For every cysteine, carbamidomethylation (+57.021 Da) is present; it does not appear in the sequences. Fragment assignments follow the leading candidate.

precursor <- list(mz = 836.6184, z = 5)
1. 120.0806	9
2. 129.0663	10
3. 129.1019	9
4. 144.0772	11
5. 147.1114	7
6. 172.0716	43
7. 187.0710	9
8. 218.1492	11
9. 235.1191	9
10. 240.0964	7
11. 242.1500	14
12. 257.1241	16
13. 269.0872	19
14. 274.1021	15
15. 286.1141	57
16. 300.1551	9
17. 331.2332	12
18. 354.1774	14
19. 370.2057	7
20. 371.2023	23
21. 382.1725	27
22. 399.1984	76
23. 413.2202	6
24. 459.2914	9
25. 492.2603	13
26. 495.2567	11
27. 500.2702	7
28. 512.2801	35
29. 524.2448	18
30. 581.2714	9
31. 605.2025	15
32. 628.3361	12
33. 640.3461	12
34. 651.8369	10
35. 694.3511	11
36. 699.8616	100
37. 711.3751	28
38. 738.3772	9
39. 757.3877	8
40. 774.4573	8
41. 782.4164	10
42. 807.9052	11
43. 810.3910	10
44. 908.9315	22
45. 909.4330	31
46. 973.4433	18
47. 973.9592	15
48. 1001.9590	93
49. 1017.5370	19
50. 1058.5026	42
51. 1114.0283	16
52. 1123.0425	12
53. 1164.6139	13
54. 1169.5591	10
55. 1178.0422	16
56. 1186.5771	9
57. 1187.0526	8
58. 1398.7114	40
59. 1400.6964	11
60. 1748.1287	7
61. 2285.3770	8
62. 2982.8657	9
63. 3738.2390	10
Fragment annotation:
147.1114  y1
218.1492  y2
331.2332  y3
459.2914  y4
774.4573  y7
1017.5370  y9
1164.6139  y10
1398.7114  y12
699.8616  y12++
757.3877  y13++
807.9052  y14++
908.9315  y16++
973.4433  y17++
1001.9590  y18++
1058.5026  y19++
1186.5771  y21++
172.0716  b1
286.1141  b2
399.1984  b3
512.2801  b4
640.3461  b5
711.3751  b6
782.4164  b7
129.1019  y1-H2O
500.2702  y9-H2O++
1114.0283  y20-NH3++
1178.0422  y21-NH3++
269.0872  b2-NH3
382.1725  b3-NH3
495.2567  b4-NH3
694.3511  b6-NH3
144.0772  a1
371.2023  a3
129.0663  int. AG
187.0710  int. GE
235.1191  int. PH
242.1500  int. LQ
257.1241  int. QQ
274.1021  int. SGE
300.1551  int. GEL
370.2057  int. LQQ
120.0806  immonium F
909.4330  y16++ M+1
Likeliest peptide: [+43.0058]-QNLLQAAGNVGQASGELLQQIGESDTDPHFQDALMQLAK
Match confidence: 90%
PTMs: carbamylation on the N-terminus
Formula: C177H284N52O63S
Calculated monoisotopic mass: 4178.0338 Da
Intensity explained: 82%
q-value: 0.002
Protein match: Talin-1 (TLN1, Q9Y490)
Taxon: Homo sapiens
Order taken from the database: G8-L18, S24-D25, P28-H29, Q31-D32, A33-M35

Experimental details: organism=Homo sapiens. Sample details: material: L-PRF conditioned medium; extract: conditioned medium, 3 kDa ultrafiltration. The proteins had been digested by trypsin. The instrument was LTQ Orbitrap Elite, and the fragmentation method was HCD.